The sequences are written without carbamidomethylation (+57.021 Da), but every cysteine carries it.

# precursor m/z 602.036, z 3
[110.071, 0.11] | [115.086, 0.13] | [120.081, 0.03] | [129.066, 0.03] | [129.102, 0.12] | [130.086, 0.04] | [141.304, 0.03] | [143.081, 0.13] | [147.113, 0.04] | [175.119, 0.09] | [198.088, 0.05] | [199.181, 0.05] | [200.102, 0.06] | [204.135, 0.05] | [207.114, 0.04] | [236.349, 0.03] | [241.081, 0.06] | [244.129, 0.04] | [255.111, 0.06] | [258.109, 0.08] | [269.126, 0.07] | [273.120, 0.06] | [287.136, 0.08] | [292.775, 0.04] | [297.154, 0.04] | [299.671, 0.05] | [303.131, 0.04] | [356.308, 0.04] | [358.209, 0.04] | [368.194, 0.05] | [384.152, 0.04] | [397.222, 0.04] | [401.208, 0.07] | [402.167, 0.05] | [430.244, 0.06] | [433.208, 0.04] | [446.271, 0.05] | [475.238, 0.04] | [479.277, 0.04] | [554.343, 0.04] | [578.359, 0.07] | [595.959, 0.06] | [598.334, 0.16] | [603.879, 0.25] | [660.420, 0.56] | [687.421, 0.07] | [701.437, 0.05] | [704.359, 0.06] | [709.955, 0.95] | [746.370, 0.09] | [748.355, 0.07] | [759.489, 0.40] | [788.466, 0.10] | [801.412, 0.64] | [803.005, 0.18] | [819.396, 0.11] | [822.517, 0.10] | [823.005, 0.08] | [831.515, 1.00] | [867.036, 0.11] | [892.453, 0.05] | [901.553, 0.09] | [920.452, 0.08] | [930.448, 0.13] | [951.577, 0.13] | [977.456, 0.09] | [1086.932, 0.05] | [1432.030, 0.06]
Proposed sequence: AAGSVVLVRPKKPAPASR
Confidence in the match: 99%
Could also be: none close
Mods: none; Elemental formula: C80H142N26O21; Calculated mass: 1803.0843 Da; Backbone bonds with an ion: 11 of 17; Protein's organism: Toxoplasma gondii; Observed mass: 1803.086 Da; Residues whose order the peaks leave open: L7-V8, P10-K12, P13-A14, P15-S17
Fragment assignments: 831.515 [y_16^2+] | 709.955 [y_13^2+] | 660.420 [y_12^2+] | 759.489 [y_14^2+] | 803.005 [y_15^2+] | 598.334 [y_6] | 951.577 [y_9] | 115.086 [a_2] | 143.081 [b_2] | 867.036 [y_17^2+] | 822.517 [y_16-18^2+] | 175.119 [y_1] | 287.136 [b_4] | 823.005 [y_16-17^2+] | 269.126 [b_4-18] | 578.359 [y_17^3+] | 200.102 [b_3] | 430.244 [y_4] | 368.194 [b_5-18] | 701.437 [y_13-17^2+] | 299.671 [y_6^2+] | 554.343 [y_10^2+] | 207.114 [y_4-17^2+] | 244.129 [int. GSV] | 129.066 [int. AG]

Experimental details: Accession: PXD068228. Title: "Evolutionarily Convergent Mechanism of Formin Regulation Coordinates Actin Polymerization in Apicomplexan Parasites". Sample: Toxoplasma gondii ME49. Sample details: strain: ME49; extract: in-gel tryptic digest. Enzymatic digestion was performed using trypsin. Recorded on Orbitrap Eclipse.